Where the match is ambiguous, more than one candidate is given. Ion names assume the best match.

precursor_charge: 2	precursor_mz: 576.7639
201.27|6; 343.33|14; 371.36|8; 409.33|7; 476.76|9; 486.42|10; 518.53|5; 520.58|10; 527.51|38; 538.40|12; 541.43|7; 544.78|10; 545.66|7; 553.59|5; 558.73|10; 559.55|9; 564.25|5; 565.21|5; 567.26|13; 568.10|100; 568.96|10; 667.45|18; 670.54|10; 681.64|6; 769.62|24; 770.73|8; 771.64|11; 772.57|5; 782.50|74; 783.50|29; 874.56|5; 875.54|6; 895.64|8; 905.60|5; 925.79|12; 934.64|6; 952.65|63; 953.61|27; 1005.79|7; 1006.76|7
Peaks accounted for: 409.33 (y3 +SM[Oxidation]R) | 538.40 (y4 +E) | 667.45 (y5 +E) | 782.50 (y6 +D) | 895.64 (y7 +I) | 952.65 (y8 +G) | 476.76 (y8²⁺) | 527.51 (y9²⁺ +T) | 201.27 (b2 +VT) | 371.36 (b4 +GI) | 486.42 (b5 +D) | 934.64 (y8-H2O) | 518.53 (y9-H2O²⁺) | 343.33 (a4) | 568.10 (p-H2O²⁺) | 783.50 (y6 isotope) | 953.61 (y8 isotope)
Interpretation: VTGIDEESM[Oxidation]R
Certainty: very high
Next best: n/a
Mods: oxidation on M9
Molecular formula: C45H77N13O20S
Monoisotopic mass: 1151.5129 Da
Mass error: +0.3 ppm
Matched intensity: 68%
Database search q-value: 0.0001
Protein match: S1 motif domain-containing protein (SELMODRAFT_96268, D8RLV4)
Organism: Selaginella moellendorffii
Order not fixed by the main ion series: S8-R10

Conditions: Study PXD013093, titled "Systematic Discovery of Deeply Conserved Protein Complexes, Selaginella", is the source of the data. Taxonomy: Selaginella moellendorffii. The digesting enzyme was trypsin. The instrument in this experiment was Orbitrap Fusion Lumos. MS2 resolution: low (0.5 m/z tolerance).